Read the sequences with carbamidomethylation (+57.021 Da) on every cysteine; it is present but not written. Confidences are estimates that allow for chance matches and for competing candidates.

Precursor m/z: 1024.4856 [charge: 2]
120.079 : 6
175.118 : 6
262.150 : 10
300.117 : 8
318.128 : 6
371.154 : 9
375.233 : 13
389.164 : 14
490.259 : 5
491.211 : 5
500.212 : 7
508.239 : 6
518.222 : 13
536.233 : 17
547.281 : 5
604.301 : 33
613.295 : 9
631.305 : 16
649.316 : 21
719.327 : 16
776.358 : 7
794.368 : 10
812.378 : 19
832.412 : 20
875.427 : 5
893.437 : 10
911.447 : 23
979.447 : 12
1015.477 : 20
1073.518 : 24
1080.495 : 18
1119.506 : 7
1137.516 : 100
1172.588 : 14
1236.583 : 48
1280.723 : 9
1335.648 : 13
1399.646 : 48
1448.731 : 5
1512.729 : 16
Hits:
- STEAFLYVGTM(ox)LDGGDLSR: 99%
Elemental formula: C88H138N22O32S
Error: -0.1 ppm
Cleavages seen: 16 of 18
Protein's organism: Homo sapiens
Order taken from the database: S1-E3
Annotated peaks: y1 175.118, y2 262.150, y3 375.233, y4 490.259, y5 547.281, y6 604.301, y7 719.327, y8 832.412, y9 979.447, y10 1080.495, y11 1137.516, y12 1236.583, y13 1399.646, y14 1512.729, b3 318.128, b4 389.164, b5 536.233, b6 649.316, b7 812.378, b8 911.447, y11-CH4SO 1073.518, y11-H2O 1119.506, y12-CH4SO 1172.588, y13-CH4SO 1335.648, y14-CH4SO 1448.731, b3-H2O 300.117, b4-H2O 371.154, b5-H2O 518.222, b6-H2O 631.305, b7-H2O 794.368, b8-H2O 893.437, a5 508.239, p-H2O^2+ 1015.477, immonium F 120.079

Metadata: Biological source: Homo sapiens. Experimental condition: material: urine. Tandem mass spectra were obtained by HCD.